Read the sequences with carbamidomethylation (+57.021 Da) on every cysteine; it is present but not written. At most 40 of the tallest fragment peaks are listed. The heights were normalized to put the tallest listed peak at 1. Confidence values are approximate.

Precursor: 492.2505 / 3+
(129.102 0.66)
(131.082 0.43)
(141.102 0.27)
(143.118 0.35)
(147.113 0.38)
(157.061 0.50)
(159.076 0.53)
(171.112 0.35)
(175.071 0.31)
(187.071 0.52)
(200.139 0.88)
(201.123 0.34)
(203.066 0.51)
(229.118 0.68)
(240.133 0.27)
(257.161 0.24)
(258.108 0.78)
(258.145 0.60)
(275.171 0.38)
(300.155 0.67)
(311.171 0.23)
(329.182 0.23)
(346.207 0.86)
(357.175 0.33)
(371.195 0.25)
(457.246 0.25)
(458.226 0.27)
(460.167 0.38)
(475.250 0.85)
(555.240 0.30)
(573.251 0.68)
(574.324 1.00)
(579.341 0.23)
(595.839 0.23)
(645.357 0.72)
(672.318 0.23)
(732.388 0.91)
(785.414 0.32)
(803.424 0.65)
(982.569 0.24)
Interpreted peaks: y1 (147.113); y2 (275.171); y3 (346.207); y4 (475.250); y5 (574.324); y6 (645.357); y7 (732.388); y8 (803.424); b2 (203.066); b6 (573.251); b7 (672.318); y1-H2O (129.102); y2-H2O (257.161); y2-NH3 (258.145); y3-NH3 (329.182); y4-H2O (457.246); y4-NH3 (458.226); y8-H2O (785.414); b6-H2O (555.240); a2 (175.071); AS-CO internal (131.082); AV-CO internal (143.118); AS internal (159.076); AV internal (171.112); DA internal (187.071); DI-CO internal (201.123); DI internal (229.118); DAA internal (258.108); IDA internal (300.155); DAAV internal (357.175); IDAA internal (371.195)
Putative peptide: SDIDAAVASAVEAQK - confident, 99%
Molecular formula: C61H103N17O25
Theoretical neutral mass: 1473.7311 Da
Backbone bonds with an ion: 10 of 14
Order taken from the database: S1-D2, I3-A6

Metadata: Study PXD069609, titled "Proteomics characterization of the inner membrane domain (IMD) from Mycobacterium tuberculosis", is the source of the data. Species: Mycobacterium tuberculosis TBR27. The peptides come from proteins digested with trypsin. The measurements were made on Q Exactive.